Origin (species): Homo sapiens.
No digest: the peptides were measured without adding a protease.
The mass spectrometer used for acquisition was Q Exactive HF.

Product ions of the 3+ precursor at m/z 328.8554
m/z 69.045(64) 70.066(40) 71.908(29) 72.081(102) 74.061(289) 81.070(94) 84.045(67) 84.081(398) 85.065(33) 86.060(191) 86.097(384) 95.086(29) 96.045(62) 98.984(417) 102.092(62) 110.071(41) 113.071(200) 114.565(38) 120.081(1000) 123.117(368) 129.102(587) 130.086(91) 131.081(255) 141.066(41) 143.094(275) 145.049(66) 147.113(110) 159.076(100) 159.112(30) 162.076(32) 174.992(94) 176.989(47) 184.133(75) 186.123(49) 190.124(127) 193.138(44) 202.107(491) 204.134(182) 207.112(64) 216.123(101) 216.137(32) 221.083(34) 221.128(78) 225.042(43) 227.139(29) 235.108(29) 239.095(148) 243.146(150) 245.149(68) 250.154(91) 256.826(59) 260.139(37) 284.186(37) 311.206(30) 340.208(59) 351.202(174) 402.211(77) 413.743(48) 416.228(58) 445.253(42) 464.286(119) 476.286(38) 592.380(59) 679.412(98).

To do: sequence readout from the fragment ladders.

The precursor has m/z 328.8554 and charge 3+, which gives a neutral mass of 983.544 Da.

y series, C-terminal end first, starting from the mass of water plus a proton (19.018):
y1 147.113: +128.095 = K
y2 204.134: +57.021 = G
y3 351.202: +147.068 = F
y4 464.286: +113.084 = L/I
y5 592.380: +128.094 = K
y6 679.412: +87.032 = S
MH+ exceeds the last y ion by 305.14, corresponding to an open gap

Sequence with mass gaps: (305.14 Da)SKLFGK. Any L could be I.

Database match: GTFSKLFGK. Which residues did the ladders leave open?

Gap 305.14 -> GTF (305.138)
Peptide mass: 983.544 Da (calculated).

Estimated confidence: 0.99
Peak assignments:
74.061: y1++
84.081: immonium K-NH3
86.097: immonium L/I
120.081: immonium F
129.102: y1-H2O
130.086: y1-NH3
131.081: a2
141.066: b2-H2O
147.113: y1
159.076: b2
186.123: y2-H2O
204.134: y2
340.208: y6++
351.202: y3
413.743: y7++
464.286: y4
476.286: FSKL internal
592.380: y5
679.412: y6